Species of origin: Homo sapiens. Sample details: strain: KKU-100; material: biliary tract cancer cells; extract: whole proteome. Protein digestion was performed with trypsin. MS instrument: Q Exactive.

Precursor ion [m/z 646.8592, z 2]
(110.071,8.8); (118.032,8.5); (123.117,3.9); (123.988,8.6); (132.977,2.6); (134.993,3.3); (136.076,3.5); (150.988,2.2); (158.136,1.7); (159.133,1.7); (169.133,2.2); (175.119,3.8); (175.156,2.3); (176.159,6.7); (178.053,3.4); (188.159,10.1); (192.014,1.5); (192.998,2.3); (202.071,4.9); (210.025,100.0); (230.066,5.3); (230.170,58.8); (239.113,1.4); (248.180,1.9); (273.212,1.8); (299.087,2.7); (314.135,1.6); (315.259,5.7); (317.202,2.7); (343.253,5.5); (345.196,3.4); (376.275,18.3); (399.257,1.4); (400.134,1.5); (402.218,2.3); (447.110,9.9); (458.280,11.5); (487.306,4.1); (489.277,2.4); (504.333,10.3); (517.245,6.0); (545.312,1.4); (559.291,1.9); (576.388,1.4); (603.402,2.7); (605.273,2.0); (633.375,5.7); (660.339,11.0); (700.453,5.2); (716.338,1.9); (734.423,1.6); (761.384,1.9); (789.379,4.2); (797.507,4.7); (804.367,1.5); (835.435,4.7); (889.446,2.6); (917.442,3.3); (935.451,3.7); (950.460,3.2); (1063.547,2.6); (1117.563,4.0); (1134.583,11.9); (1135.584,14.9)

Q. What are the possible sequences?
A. (+229.16)-LDSDEQK(+229.16), probability 99%

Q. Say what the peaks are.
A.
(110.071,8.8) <none>; (118.032,8.5) <none>; (123.117,3.9) <none>; (123.988,8.6) <none>; (132.977,2.6) <none>; (134.993,3.3) <none>; (136.076,3.5) <none>; (150.988,2.2) <none>; (158.136,1.7) <none>; (159.133,1.7) <none>; (169.133,2.2) <none>; (175.119,3.8) <none>; (175.156,2.3) <none>; (176.159,6.7) <none>; (178.053,3.4) <none>; (188.159,10.1) <none>; (192.014,1.5) <none>; (192.998,2.3) <none>; (202.071,4.9) <none>; (210.025,100.0) <none>; (230.066,5.3) <none>; (230.170,58.8) <whole tag>; (239.113,1.4) <none>; (248.180,1.9) <none>; (273.212,1.8) <none>; (299.087,2.7) <none>; (314.135,1.6) <none>; (315.259,5.7) <a1>; (317.202,2.7) <none>; (343.253,5.5) <b1>; (345.196,3.4) <none>; (376.275,18.3) <y1>; (399.257,1.4) <none>; (400.134,1.5) <none>; (402.218,2.3) <none>; (447.110,9.9) <none>; (458.280,11.5) <b2>; (487.306,4.1) <y2-NH3>; (489.277,2.4) <none>; (504.333,10.3) <y2>; (517.245,6.0) <none>; (545.312,1.4) <b3>; (559.291,1.9) <none>; (576.388,1.4) <none>; (603.402,2.7) <none>; (605.273,2.0) <none>; (633.375,5.7) <y3>; (660.339,11.0) <b4>; (700.453,5.2) <none>; (716.338,1.9) <none>; (734.423,1.6) <none>; (761.384,1.9) <a5>; (789.379,4.2) <b5>; (797.507,4.7) <none>; (804.367,1.5) <none>; (835.435,4.7) <y5>; (889.446,2.6) <a6>; (917.442,3.3) <b6>; (935.451,3.7) <none>; (950.460,3.2) <y6>; (1063.547,2.6) <none>; (1117.563,4.0) <none>; (1134.583,11.9) <none>; (1135.584,14.9) <none>

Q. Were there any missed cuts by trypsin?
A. No missed cleavages.

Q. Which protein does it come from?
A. Protein virilizer homolog (VIRMA, Q69YN4), residues 1053 to 1059.

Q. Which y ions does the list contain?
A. y1, y2, y3, y5 and y6.

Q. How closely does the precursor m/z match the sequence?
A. That is an error of +1.0 ppm, since the calculated m/z is 646.8585.